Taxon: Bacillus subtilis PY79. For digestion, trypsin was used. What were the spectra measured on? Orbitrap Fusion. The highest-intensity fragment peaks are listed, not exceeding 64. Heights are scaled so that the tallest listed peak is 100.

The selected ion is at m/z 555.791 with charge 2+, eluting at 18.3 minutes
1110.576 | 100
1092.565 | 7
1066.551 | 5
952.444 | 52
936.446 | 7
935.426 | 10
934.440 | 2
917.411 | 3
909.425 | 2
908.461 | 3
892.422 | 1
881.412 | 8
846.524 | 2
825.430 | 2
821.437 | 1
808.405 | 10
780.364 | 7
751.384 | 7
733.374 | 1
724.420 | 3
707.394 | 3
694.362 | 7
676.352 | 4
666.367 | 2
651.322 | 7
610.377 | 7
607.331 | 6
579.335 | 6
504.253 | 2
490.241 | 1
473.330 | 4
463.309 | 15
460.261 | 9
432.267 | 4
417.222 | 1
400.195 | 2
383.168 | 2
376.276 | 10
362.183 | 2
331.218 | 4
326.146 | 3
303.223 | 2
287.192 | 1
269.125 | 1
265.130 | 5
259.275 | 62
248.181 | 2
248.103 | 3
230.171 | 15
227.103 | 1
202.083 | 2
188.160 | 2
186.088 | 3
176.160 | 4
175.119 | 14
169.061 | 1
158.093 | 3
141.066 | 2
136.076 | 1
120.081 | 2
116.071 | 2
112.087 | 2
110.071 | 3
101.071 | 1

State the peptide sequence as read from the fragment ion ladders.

Neutral precursor mass: 1109.567 Da, from m/z 555.791 at charge 2+.

We read the y series from the C-terminus, starting from water plus a proton (19.018):
y1 175.119: +156.101 = R
y(n) 417.222: +242.103 = a gap that fits N + Q (order open)
y(n) 504.253: +87.031 = S
y(n) 651.322: +147.069 = F
y(n) 780.364: +129.042 = E
Final y -> MH+: 330.21 = T with the terminal +229.16

Beginning at a proton (1.007), read the b ions from the N-terminus:
b1 331.218: +330.211 = T with the terminal +229.16
b2 460.261: +129.043 = E
b3 607.331: +147.070 = F
b4 694.362: +87.031 = S
b5 751.384: +57.022 = G
b6 808.405: +57.021 = G
Difference between MH+ less water and the last b ion: 284.16 = a gap that fits Q + R (order open)

From b 808.405, y 175.119 and the neutral mass: 128.06 = Q

So the match is (+229.16)-TEFSGGQR, and its mass works out to 1109.567 Da.

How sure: 99%
Peaks accounted for: Imm-Q 101.071, Imm-R-NH3 112.087, Imm-F 120.081, y(1)-NH3 158.093, y(1) 175.119, int. SGG 202.083, whole tag 230.171, a(1) 303.223, b(1) 331.218, y(4)-NH3 400.195, y(4) 417.222, a(2) 432.267, b(2) 460.261, y(5) 504.253, a(3) 579.335, b(3) 607.331, y(6) 651.322, a(4) 666.367, b(4)-H2O 676.352, b(4) 694.362, b(5)-H2O 733.374, b(5) 751.384, y(7) 780.364, b(6) 808.405, precursor 1110.576